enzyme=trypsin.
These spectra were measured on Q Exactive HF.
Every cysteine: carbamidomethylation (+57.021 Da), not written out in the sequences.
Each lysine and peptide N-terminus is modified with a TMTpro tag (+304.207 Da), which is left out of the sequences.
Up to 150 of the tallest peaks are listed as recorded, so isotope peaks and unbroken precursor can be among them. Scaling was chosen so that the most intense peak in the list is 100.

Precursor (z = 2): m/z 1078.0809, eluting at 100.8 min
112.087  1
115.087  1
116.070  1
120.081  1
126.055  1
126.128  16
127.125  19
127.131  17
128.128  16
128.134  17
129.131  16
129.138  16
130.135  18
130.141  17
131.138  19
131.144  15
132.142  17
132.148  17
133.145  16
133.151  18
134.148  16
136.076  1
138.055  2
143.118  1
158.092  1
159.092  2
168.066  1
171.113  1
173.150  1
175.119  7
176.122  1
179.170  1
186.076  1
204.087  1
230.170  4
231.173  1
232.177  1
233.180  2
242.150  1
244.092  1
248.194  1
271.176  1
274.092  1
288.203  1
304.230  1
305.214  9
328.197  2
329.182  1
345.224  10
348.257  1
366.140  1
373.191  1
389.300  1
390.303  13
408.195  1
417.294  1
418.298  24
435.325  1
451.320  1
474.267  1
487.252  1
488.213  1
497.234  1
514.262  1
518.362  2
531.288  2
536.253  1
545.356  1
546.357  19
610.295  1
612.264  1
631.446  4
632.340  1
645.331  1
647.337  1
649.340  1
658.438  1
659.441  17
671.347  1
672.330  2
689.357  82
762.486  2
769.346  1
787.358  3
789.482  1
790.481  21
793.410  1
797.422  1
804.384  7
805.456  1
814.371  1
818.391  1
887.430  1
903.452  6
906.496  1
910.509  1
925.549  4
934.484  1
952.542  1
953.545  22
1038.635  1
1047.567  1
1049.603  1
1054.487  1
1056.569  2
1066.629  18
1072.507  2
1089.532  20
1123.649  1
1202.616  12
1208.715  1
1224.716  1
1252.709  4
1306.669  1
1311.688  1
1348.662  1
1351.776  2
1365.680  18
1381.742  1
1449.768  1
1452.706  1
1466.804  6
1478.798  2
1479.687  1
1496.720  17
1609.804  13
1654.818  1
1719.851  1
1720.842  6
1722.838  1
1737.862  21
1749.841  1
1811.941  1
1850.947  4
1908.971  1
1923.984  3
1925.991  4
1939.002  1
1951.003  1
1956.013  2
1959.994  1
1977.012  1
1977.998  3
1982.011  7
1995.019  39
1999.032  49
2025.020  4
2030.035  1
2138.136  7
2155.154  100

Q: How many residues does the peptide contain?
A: 16 residues in total.

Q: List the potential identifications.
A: IQLMYIWVDGTGEGLR (prob. 0.99)

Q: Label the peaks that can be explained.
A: 112.087 [R-NH3 immonium], 126.128 [reporter], 127.125 [reporter], 127.131 [reporter], 128.128 [reporter], 128.134 [reporter], 129.131 [reporter], 129.138 [reporter], 130.135 [reporter], 130.141 [reporter], 131.138 [reporter], 131.144 [reporter], 132.142 [reporter], 132.148 [reporter], 133.145 [reporter], 133.151 [reporter], 134.148 [reporter], 136.076 [Y immonium], 143.118 [int. GL-CO], 158.092 [y1-NH3], 159.092 [W immonium], 171.113 [int. GL], 175.119 [y1], 176.122 [y1 iso1], 242.150 [int. QL], 244.092 [int. GEG], 271.176 [y2-NH3], 288.203 [y2], 305.214 [cleaved tag], 328.197 [y3-NH3], 345.224 [y3], 373.191 [int. QLM], 390.303 [a1], 408.195 [int. LMY], 418.298 [b1], 474.267 [y4], 514.262 [y5-NH3], 518.362 [a2], 531.288 [y5], 536.253 [int. QLMY], 546.357 [b2], 631.446 [a3], 632.340 [y6], 659.441 [b3], 671.347 [y7-H2O], 672.330 [y7-NH3], 689.357 [y7], 762.486 [a4], 787.358 [y8-NH3], 790.481 [b4], 804.384 [y8], 903.452 [y9], 925.549 [a5], 953.545 [b5], 1038.635 [a6], 1049.603 [b6-NH3], 1066.629 [b6], 1072.507 [y10-NH3], 1089.532 [y10], 1202.616 [y11], 1224.716 [a7], 1252.709 [b7], 1348.662 [y12-NH3], 1351.776 [b8], 1365.680 [y12], 1449.768 [b9-NH3], 1466.804 [b9], 1479.687 [y13-NH3], 1496.720 [y13], 1609.804 [y14], 1719.851 [y15-H2O], 1720.842 [y15-NH3], 1737.862 [y15], 1850.947 [b14-NH3], 2155.154 [precursor]

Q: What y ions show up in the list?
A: y1, y2, y3, y4, y5, y6, y7, y8, y9, y10, y11, y12, y13, y14 and y15.

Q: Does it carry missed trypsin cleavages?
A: Count: 0.